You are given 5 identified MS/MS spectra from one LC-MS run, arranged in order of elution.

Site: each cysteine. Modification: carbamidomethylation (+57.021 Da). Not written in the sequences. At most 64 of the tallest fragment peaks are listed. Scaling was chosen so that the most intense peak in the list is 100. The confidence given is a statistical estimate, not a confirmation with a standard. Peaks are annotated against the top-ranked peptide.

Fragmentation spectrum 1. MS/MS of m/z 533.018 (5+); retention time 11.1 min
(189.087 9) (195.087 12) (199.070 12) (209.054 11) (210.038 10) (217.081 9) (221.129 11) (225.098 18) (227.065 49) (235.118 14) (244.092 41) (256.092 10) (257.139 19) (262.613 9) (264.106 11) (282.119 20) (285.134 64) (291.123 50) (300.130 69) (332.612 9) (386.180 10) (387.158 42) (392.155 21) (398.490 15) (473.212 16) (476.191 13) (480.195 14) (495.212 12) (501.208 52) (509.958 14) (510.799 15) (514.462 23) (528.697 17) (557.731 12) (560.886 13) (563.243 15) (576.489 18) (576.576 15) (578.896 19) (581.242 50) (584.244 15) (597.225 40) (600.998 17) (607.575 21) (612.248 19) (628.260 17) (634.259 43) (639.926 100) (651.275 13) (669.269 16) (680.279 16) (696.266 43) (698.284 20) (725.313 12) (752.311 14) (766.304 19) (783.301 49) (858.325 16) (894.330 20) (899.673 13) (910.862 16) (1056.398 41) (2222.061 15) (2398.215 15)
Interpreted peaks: 300.130: y_3 +HGS, 387.158: y_4 +S, 262.613: y_5++ +H, 581.242: y_6 +G, 291.123: y_6++, 696.266: y_7 +D, 783.301: y_8 +S, 392.155: y_8++, 1056.398: y_11 +GSE, 528.697: y_11++, 597.225: y_12++ +H, 398.490: y_12+++, 698.284: y_14++ +TT, 910.862: y_19++, 607.575: y_19+++, 639.926: y_20+++ +P, 244.092: b_2 +DQ, 282.119: y_3-H2O, 894.330: y_9-H2O, 858.325: y_18-H2O++, 227.065: b_2-NH3, 189.087: DT-CO internal, 195.087: HG internal, 199.070: DT-H2O internal, 217.081: DT internal, 225.098: SH internal, 235.118: HP internal, 257.139: FH-CO internal, 285.134: FH internal, 386.180: TFH internal, 501.208: DTFH internal
Likeliest peptide: DQDTFHPSGGSHTTHGSESDGHSHGS (prob. 0.90)
Modified residues: none

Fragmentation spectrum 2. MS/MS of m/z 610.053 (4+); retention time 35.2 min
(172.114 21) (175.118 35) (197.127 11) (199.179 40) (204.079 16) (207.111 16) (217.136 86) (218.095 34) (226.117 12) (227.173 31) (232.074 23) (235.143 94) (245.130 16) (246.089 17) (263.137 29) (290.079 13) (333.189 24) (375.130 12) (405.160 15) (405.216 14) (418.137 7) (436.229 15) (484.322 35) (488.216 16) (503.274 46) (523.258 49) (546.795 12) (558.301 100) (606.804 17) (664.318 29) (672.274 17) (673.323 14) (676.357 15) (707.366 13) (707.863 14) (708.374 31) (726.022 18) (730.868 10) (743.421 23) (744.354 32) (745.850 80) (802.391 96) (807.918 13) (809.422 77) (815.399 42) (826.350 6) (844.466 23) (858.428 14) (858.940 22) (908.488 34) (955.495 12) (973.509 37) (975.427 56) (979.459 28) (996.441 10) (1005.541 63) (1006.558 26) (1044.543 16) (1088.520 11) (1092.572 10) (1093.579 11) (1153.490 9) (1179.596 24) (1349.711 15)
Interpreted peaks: 708.374: y_6, 809.422: y_7 +T, 405.216: y_7++, 908.488: y_8 +V, 1005.541: y_9 +P, 503.274: y_9++, 1092.572: y_10 +S, 546.795: y_10++, 1179.596: y_11 +S, 1349.711: y_13 +GL, 807.918: y_15++ +HQ, 858.428: y_16++ +T, 263.137: b_2 +VY, 730.868: y_14-NH3++, 245.130: b_2-H2O, 235.143: a_2, 436.229: HQGL internal, 1093.579: y_10 13C
Likeliest peptide: VYACEVTHQGLSSPVTKSFNRG (prob. 0.90)
Modified residues: only the fixed ones

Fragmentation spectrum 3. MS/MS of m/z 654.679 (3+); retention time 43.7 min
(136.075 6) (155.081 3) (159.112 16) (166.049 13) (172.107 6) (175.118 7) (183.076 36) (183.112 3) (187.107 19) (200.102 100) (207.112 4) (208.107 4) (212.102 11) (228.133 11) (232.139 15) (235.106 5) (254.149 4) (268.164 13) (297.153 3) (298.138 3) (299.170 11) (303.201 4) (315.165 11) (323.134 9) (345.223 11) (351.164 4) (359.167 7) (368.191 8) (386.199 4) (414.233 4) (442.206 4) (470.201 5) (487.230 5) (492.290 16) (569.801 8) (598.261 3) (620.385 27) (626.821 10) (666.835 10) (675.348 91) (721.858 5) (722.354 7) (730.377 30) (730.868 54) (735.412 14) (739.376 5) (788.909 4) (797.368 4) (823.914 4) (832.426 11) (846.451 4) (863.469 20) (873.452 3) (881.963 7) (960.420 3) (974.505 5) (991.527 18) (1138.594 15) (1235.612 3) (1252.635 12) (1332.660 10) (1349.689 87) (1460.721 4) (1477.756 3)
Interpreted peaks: 175.118: y_1 +R, 232.139: y_2 +G, 345.223: y_3 +L, 492.290: y_4 +F, 620.385: y_5 +K, 735.412: y_6 +D, 863.469: y_7 +Q, 991.527: y_8 +Q, 1138.594: y_9 +F, 569.801: y_9++, 1252.635: y_10 +N, 626.821: y_10++, 1349.689: y_11 +P, 675.348: y_11++, 1477.756: y_12 +Q, 739.376: y_12++, 788.909: y_13++ +V, 832.426: y_14++ +S, 881.963: y_15++ +V, 200.102: b_2 +AQ, 299.170: b_3 +V, 386.199: b_4 +S, 846.451: y_7-NH3, 974.505: y_8-NH3, 1235.612: y_10-NH3, 1332.660: y_11-NH3, 666.835: y_11-NH3++, 1460.721: y_12-NH3, 730.377: y_12-H2O++, 730.868: y_12-NH3++, 823.914: y_14-NH3++, 873.452: y_15-NH3++, 183.076: b_2-NH3, 368.191: b_4-H2O, 172.107: a_2, 159.112: VS-CO internal, 187.107: VS internal, 212.102: PN internal, 228.133: QV internal, 297.153: QVS-H2O internal, 315.165: QVS internal, 359.167: PNF internal, 414.233: QVSV internal, 487.230: QPNF internal
Likeliest peptide: AQVSVQPNFQQDKFLGR (prob. 0.99)
Modified residues: none

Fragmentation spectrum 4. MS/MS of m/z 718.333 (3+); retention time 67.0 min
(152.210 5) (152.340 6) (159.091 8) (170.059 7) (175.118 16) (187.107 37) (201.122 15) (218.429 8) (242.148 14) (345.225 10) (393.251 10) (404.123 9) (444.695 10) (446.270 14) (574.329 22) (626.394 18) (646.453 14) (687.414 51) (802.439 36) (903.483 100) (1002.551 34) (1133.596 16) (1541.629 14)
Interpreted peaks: 175.118: y_1 +R, 345.225: y_3 +AV, 446.270: y_4 +T, 574.329: y_5 +Q, 687.414: y_6 +I, 802.439: y_7 +D, 903.483: y_8 +T, 1002.551: y_9 +V, 1133.596: y_10 +M, 187.107: a_2, 201.122: VT internal, 242.148: IQ internal, 404.123: CQD internal
Likeliest peptide: DVCQDCIQMVTDIQTAVR via the M+1 peak (prob. 0.90)
Modified residues: only the fixed ones

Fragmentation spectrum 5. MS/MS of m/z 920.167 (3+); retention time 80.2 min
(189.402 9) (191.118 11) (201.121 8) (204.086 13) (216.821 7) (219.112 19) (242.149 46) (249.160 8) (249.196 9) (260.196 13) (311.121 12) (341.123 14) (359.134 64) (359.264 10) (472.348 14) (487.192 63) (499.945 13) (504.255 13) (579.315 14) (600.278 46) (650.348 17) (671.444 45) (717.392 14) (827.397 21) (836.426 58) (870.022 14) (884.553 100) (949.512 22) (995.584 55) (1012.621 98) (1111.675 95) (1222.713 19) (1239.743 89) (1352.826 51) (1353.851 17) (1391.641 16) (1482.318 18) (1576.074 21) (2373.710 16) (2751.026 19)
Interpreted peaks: 260.196: y_2 +IK, 359.264: y_3 +V, 472.348: y_4 +L, 671.444: y_6 +AQ, 884.553: y_9 +GGV, 1012.621: y_10 +Q, 1111.675: y_11 +V, 1239.743: y_12 +Q, 1352.826: y_13 +L, 995.584: y_10-NH3, 1222.713: y_12-NH3, 242.149: QL internal, 359.134: DGW internal, 487.192: DGWQ internal
Likeliest peptide: [Acetyl]-VAPGYFSRDGWQLQVQGGVAQLVIK (prob. 0.90)
Modified residues: acetylation on the N-terminus

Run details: Sample from Homo sapiens. Recorded for this sample: material: urine; method: MStern blot, Q Exactive, 75 min gradient, DDA. Fragmentation by HCD.